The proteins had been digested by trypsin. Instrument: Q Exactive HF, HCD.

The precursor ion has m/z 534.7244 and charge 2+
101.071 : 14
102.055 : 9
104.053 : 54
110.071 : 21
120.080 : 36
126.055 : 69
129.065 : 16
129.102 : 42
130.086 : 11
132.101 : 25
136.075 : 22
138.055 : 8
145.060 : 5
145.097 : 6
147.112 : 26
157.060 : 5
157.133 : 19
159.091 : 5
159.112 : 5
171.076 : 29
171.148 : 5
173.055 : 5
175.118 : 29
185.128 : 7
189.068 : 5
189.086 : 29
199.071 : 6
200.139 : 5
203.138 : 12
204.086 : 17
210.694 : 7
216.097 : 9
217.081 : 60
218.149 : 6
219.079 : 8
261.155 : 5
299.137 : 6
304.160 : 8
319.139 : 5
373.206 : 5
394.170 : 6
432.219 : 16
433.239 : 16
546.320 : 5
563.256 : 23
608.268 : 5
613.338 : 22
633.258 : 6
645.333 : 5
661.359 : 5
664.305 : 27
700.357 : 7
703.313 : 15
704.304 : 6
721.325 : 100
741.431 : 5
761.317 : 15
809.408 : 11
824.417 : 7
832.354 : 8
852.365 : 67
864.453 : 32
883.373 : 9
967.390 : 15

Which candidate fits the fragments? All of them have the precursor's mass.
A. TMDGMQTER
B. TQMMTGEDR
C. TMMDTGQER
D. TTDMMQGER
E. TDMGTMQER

Answer: E

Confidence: 0.99
Fragment matches:
175.118 y1
304.160 y2
432.219 y3
563.256 y4
664.305 y5
721.325 y6
852.365 y7
967.390 y8
217.081 b2
703.313 y6-18
704.304 y6-17
199.071 b2-18
189.086 a2
189.068 MG internal
101.071 Imm-Q
102.055 Imm-E
104.053 Imm-M